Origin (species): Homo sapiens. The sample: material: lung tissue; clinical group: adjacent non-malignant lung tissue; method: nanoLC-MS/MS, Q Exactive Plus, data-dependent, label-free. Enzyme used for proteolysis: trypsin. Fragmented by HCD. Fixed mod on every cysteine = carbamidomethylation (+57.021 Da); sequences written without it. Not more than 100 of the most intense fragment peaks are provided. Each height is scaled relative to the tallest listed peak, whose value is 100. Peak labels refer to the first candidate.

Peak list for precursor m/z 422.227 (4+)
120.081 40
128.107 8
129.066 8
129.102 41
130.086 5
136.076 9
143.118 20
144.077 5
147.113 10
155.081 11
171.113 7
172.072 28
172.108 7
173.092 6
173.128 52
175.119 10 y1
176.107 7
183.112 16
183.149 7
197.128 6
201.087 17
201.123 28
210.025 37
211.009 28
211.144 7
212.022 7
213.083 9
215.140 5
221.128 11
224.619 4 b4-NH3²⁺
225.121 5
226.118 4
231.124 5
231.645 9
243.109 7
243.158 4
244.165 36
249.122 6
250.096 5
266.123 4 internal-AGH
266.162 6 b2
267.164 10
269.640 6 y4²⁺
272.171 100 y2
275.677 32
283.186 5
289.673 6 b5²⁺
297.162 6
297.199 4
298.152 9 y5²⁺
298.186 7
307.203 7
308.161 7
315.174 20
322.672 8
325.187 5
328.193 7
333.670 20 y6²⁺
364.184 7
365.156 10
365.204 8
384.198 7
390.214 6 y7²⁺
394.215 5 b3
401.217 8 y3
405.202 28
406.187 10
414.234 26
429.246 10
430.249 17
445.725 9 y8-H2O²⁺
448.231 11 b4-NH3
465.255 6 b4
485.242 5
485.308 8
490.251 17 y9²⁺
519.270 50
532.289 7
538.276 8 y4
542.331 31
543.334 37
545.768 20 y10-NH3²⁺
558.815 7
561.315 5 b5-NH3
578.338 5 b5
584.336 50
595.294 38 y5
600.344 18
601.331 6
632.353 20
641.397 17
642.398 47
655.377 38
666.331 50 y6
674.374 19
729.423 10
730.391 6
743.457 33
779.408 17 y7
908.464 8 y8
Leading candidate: KHQALQAEIAGHEPR selected as M+1 0.90
Explained intensity: 24% | Measured neutral mass: 1684.879 Da (M+1 peak) | Stretches of unproven order: K1-H2